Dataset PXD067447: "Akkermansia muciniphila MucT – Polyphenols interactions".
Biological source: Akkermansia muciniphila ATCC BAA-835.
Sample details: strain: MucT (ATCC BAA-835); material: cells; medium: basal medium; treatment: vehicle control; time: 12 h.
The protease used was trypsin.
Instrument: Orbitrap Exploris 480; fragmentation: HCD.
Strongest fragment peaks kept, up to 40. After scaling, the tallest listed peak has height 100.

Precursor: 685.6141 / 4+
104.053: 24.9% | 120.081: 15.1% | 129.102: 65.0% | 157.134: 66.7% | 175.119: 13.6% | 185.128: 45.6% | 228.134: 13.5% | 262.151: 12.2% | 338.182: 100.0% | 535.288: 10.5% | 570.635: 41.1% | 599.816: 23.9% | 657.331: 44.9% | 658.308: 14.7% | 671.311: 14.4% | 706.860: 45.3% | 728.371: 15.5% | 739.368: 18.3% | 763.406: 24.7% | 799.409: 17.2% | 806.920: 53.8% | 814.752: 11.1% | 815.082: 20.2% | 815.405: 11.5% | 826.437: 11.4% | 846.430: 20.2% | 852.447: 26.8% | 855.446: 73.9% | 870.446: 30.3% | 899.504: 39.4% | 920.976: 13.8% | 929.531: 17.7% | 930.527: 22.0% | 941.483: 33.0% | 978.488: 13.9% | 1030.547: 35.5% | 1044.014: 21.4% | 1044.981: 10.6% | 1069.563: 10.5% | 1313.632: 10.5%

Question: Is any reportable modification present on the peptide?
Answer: No, nothing to report.

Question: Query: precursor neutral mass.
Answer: 2738.427 Da, from (m/z − 1.00728) × 4.

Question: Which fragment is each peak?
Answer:
175.119	y(1)
338.182	y(2)
728.371	y(5)
799.409	y(6)
870.446	y(7)
941.483	y(8)
1069.563	y(9)
535.288	y(9)^2
599.816	y(10)^2
1313.632	y(11)
657.331	y(11)^2
706.860	y(12)^2
763.406	y(13)^2
806.920	y(14)^2
855.446	y(15)^2
570.635	y(15)^3
920.976	y(16)^2
978.488	y(17)^2
1044.014	y(18)^2
814.752	y(21)^3
852.447	y(22)^3
185.128	b(2)
899.504	b(8)
1030.547	b(9)
846.430	y(15)-H2O^2
157.134	a(2)
228.134	internal-LN
104.053	M immonium
120.081	F immonium
815.082	y(21)^3 13C

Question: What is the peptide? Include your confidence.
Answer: ALLNLKMDMPSLVDEKAAAFKDYR
Posterior probability: 99%

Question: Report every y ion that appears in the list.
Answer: y1, y2, y5, y6, y7, y8, y9, y10, y11, y12, y13, y14, y15, y16, y17, y18, y21 and y22.

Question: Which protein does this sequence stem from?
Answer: Thioredoxin domain-containing protein (Amuc_1635, B2UM11), residues 301 to 324.